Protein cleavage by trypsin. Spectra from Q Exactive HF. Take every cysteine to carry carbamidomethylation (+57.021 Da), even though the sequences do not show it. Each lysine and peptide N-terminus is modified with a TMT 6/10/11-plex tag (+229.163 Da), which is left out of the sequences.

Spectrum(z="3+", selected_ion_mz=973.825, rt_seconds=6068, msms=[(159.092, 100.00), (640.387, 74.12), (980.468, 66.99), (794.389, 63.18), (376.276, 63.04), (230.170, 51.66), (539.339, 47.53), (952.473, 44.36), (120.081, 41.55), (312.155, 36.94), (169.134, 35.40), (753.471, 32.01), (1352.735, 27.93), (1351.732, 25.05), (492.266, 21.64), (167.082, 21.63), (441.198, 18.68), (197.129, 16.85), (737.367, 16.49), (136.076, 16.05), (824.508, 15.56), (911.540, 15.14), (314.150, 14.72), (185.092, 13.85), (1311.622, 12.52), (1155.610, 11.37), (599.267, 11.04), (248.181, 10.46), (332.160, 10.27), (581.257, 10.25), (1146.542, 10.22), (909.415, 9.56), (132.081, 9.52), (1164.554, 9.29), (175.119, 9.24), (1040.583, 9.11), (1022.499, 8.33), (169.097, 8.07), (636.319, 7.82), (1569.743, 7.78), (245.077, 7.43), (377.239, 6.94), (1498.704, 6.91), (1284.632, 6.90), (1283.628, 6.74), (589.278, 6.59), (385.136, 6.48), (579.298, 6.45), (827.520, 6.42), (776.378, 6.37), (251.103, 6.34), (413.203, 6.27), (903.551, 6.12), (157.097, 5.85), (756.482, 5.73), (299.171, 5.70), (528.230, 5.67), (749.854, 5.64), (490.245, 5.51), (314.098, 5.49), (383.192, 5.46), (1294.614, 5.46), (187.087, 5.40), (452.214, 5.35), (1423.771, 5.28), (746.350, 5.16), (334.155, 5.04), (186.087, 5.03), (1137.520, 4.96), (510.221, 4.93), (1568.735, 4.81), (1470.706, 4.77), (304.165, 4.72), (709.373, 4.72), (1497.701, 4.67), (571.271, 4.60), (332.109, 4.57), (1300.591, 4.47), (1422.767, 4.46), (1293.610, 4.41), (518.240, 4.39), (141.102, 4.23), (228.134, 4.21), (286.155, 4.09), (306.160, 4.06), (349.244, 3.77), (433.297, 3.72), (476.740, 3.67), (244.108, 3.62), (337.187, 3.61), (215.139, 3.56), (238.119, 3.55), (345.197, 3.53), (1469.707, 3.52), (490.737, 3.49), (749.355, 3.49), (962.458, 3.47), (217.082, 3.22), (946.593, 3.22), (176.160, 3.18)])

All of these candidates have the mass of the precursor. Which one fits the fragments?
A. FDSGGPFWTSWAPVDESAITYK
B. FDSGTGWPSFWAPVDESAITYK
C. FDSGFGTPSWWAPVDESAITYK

Answer: B
Tally of matched b and y ions: 17 for A, 21 for B and 17 for C.

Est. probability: 0.99
Fragment matches:
| m/z | ion |
|---|---|
| 120.081 | F immonium |
| 136.076 | Y immonium |
| 141.102 | internal AP-28 |
| 157.097 | internal PS-28 |
| 159.092 | W immonium |
| 167.082 | internal PS-18 |
| 169.097 | internal AP |
| 169.134 | internal PV-28 |
| 185.092 | internal PS |
| 197.129 | internal PV |
| 215.139 | internal IT |
| 217.082 | internal ES |
| 230.170 | tag ion |
| 244.108 | internal GW |
| 245.077 | internal DE |
| 306.160 | internal FW-28 |
| 312.155 | internal PVD |
| 314.098 | internal DES-18 |
| 314.150 | internal PSF-18 |
| 332.109 | internal DES |
| 332.160 | internal PSF |
| 334.155 | internal FW |
| 349.244 | a1 |
| 376.276 | y1 |
| 377.239 | b1 |
| 383.192 | internal APVD |
| 441.198 | internal PVDE |
| 492.266 | b2 |
| 518.240 | internal WPSF |
| 528.230 | internal PVDES |
| 539.339 | y2 |
| 579.298 | b3 |
| 589.278 | internal PSFWA |
| 599.267 | internal PVDESA |
| 636.319 | b4 |
| 640.387 | y3 |
| 709.373 | a5 |
| 737.367 | b5 |
| 753.471 | y4 |
| 776.378 | b6-18 |
| 794.389 | b6 |
| 824.508 | y5 |
| 911.540 | y6 |
| 952.473 | a7 |
| 962.458 | b7-18 |
| 980.468 | b7 |
| 1040.583 | y7 |
| 1146.542 | b9-18 |
| 1155.610 | y8 |
| 1164.554 | b9 |
| 1283.628 | a10 |
| 1284.632 | a10 iso1 |
| 1293.610 | b10-18 |
| 1294.614 | b10-18 iso1 |
| 1311.622 | b10 |
| 1351.732 | y10 |
| 1352.735 | y10 iso1 |
| 1422.767 | y11 |
| 1423.771 | y11 iso1 |
| 1469.707 | a11 |
| 1470.706 | a11 iso1 |
| 1497.701 | b11 |
| 1498.704 | b11 iso1 |
| 1568.735 | b12 |
| 1569.743 | b12 iso1 |